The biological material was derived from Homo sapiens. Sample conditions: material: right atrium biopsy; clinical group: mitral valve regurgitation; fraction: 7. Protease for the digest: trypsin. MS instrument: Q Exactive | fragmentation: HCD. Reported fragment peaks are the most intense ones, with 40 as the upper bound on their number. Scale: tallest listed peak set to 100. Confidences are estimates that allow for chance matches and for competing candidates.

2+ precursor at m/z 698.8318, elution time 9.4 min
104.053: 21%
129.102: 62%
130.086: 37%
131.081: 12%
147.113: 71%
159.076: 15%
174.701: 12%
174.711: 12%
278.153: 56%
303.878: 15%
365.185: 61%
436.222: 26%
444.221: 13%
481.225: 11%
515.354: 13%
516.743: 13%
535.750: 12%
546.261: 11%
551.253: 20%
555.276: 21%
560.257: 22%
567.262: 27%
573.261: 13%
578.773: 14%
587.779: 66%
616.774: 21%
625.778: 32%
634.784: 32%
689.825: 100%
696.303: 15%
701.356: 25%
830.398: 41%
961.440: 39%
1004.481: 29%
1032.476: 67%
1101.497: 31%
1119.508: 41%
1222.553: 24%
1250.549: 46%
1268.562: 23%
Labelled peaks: 104.053 (Imm-M); 129.102 (y1-H2O); 130.086 (y1-NH3); 131.081 (a2); 147.113 (y1); 159.076 (b2); 278.153 (y2); 365.185 (y3); 436.222 (y4); 444.221 (b4); 481.225 (b8(2+)); 516.743 (b9(2+)); 551.253 (b10-H2O(2+)); 555.276 (y9(2+)); 560.257 (b10(2+)); 567.262 (y5); 573.261 (b5); 616.774 (b11-H2O(2+)); 625.778 (b11(2+)); 689.825 (parent-H2O(2+)); 696.303 (y6); 701.356 (b6); 830.398 (b7); 961.440 (b8); 1004.481 (a9); 1032.476 (b9); 1101.497 (b10-H2O); 1119.508 (b10); 1222.553 (a11); 1250.549 (b11)
Peptide: SAEREKEMASMK, probability 99%
Modified residues: none
Formula: C55H97N17O21S2
Calculated mass: 1395.6486 Da
Error: +0.3 ppm
Precursor neutral mass: 1395.649 Da